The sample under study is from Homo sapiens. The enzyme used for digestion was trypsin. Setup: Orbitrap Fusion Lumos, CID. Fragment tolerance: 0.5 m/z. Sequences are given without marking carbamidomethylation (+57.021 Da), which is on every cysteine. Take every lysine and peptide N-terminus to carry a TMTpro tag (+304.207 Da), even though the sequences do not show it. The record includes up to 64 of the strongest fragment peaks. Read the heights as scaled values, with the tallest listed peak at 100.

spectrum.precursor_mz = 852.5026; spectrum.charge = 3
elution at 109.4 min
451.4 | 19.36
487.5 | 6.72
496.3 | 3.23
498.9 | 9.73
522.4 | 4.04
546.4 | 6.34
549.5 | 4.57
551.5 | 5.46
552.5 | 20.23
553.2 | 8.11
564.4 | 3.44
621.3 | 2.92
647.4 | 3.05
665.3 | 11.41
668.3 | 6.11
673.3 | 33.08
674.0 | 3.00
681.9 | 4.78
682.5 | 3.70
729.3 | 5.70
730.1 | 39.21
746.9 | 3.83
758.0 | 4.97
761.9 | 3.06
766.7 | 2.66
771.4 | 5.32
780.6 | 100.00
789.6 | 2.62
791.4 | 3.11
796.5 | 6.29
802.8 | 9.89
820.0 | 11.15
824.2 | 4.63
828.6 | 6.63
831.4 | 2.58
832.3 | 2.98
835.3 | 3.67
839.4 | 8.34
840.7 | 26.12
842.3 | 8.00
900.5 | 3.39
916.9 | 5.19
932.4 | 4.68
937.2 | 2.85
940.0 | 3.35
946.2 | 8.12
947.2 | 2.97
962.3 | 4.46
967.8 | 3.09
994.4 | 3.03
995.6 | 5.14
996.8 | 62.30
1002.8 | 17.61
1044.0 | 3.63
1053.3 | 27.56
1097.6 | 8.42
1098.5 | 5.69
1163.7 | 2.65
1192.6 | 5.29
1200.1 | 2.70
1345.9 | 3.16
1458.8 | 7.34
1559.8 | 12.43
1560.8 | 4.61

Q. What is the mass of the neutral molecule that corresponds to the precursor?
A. 2554.486 Da, calculated as (m/z − 1.00728) × 3.

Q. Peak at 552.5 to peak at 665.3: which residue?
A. A difference of 112.8 is observed; it matches leucine or isoleucine (L/I), residue mass 113.1.

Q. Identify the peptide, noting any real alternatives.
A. QQTESLLQLLTPAYITK
P(correct): 0.99

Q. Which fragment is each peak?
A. 451.4 (y1) | 498.9 (y6++) | 549.5 (y7++) | 552.5 (y2) | 647.4 (y3-H2O) | 665.3 (y3) | 673.3 (b9++) | 730.1 (b10++) | 780.6 (b11++) | 791.4 (b4) | 820.0 (b12-H2O++) | 828.6 (y4) | 839.4 (y12++) | 946.2 (b14++) | 996.8 (y6) | 1002.8 (b15++) | 1053.3 (b16++ or y16-H2O++) | 1097.6 (y7) | 1098.5 (y7 M+1) | 1345.9 (b9) | 1458.8 (b10) | 1559.8 (b11) | 1560.8 (b11 M+1)

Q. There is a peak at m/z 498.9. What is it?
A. m/z 498.9 is y6++: the last 6 residues (PAYITK), charge 2+.

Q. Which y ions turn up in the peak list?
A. y1, y2, y3, y4, y6, y7 and y12.